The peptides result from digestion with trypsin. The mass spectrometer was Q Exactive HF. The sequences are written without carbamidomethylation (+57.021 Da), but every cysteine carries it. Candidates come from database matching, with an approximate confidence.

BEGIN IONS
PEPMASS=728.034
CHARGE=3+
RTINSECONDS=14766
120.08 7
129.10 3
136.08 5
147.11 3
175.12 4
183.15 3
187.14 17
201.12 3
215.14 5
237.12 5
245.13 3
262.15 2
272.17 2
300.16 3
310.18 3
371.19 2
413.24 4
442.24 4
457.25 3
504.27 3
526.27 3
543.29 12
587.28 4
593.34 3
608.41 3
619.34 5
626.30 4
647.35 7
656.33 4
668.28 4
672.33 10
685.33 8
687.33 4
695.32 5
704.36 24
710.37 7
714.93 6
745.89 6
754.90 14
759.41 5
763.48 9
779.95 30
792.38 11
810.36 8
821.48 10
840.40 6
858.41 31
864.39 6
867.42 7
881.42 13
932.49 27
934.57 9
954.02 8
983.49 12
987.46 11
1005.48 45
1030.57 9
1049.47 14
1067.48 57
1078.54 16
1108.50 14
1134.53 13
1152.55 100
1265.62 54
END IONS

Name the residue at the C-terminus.
Lysine [K].

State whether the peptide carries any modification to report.
No.

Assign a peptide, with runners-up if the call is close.
TITGSETNLLFFWETHGTK (near certain)

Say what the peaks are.
120.08: imm F | 129.10: y1-H2O | 147.11: y1 | 187.14: a2 | 215.14: b2 | 442.24: y4 | 543.29: y5 | 672.33: y6 | 840.40: y7-H2O | 858.41: y7 | 987.46: y8-H2O | 1005.48: y8 | 1134.53: y9-H2O | 1152.55: y9 | 1265.62: y10

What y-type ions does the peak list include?
y1, y4, y5, y6, y7, y8, y9 and y10.